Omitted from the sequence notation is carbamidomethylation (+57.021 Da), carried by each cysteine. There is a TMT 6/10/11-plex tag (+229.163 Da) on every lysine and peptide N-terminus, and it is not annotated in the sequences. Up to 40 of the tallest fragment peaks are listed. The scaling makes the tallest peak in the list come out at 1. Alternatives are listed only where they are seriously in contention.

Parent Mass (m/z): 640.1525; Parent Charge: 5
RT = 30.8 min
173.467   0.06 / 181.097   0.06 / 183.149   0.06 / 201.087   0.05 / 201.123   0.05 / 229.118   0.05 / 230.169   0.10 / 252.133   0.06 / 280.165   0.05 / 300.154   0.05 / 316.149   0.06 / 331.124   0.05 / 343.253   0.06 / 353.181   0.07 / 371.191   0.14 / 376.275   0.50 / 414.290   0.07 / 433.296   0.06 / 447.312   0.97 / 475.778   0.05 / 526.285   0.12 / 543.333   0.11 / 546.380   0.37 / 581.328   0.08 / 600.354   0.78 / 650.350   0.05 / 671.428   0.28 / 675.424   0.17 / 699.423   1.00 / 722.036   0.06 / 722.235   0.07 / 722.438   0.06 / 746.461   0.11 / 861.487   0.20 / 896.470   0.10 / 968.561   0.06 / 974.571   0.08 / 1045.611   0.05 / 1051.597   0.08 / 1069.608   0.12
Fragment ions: 376.28 -> y1; 447.31 -> y2; 546.38 -> y3; 675.42 -> y4; 746.46 -> y5; 861.49 -> y6; 974.57 -> y7; 1045.61 -> y8; 343.25 -> b1; 414.29 -> b2; 543.33 -> b3; 600.35 -> b4; 699.42 -> b5; 968.56 -> b8; 1069.61 -> b9; 1051.60 -> b9-H2O; 671.43 -> a5; 201.09 -> int(AE); 201.12 -> int(IS); 229.12 -> int(LD); 300.15 -> int(ALD); 316.15 -> int(SLD); 331.12 -> int(TND); 371.19 -> int(PTAT); 526.29 -> int(PISLD); 581.33 -> int(PTATPI); 230.17 -> cleaved tag
Best hit: LAEGVPTATPISLDVTNDQALDAEVAK (confidence 99%)
Formula: C134[13C]8H236N32[15N]2O48; Theoretical neutral mass: 3195.7280 Da; Intensity explained: 88%; Protein: Saccharopine dehydrogenase [NADP(+), L-glutamate-forming] (CTHT_0065790, G0SGC1); Residues: 45-71; Protein's organism: Chaetomium thermophilum; Order not fixed by the main ion series: P6-A8, P10-Q19

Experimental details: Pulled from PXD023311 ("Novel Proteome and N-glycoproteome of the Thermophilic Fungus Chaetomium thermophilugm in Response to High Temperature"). Sample source (organism): Thermochaetoides thermophila. Recorded for this sample: strain: CGMCC 3.17990; material: mycelium; medium: CCM medium; time: 3 days growth; temperature: 30, 50 and 55 °C mixed in one TMT set; fraction: 12. The enzyme used for digestion was trypsin. These are HCD spectra acquired on Q Exactive Plus.